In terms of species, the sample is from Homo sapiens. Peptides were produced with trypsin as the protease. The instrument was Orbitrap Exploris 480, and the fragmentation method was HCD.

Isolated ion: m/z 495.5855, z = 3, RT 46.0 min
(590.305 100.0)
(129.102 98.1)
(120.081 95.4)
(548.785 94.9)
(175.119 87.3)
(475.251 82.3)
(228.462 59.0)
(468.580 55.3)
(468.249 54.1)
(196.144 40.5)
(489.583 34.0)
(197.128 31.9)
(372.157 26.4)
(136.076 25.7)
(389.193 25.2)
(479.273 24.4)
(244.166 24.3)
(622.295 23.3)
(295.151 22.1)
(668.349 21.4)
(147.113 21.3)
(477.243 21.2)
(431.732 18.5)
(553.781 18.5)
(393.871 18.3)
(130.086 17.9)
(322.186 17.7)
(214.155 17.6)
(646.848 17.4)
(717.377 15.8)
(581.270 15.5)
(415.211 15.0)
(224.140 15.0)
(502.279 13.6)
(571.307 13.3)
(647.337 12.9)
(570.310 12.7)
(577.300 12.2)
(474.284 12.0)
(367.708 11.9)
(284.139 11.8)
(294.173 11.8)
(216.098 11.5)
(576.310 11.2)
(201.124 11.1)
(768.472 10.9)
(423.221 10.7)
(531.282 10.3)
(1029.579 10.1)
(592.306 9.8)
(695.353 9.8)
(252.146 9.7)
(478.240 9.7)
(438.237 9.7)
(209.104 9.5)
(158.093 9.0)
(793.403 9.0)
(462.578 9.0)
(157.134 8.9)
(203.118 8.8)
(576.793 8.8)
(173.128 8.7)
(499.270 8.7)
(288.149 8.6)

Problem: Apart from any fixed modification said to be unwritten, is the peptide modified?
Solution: Yes - oxidation on M3.

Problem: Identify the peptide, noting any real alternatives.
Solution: QLM[Oxidation]FSQFAQGRR, confident, 99%

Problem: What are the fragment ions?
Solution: y1 175.119, y5++ 294.173, y6++ 367.708, y7++ 431.732, y8++ 475.251, y9++ 548.785, y10++ 622.295, b3 389.193, y1-NH3 158.093, y4-NH3 499.270, y5-NH3 570.310, y6-NH3 717.377, y7-NH3++ 423.221, y10-CH4SO++ 590.305, b2-H2O 224.140, b3-NH3 372.157, a2 214.155, prec-H2O+++ 489.583, imm. F 120.081

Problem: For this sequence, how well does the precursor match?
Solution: Error in ppm: -0.5 (calculated m/z 495.5857).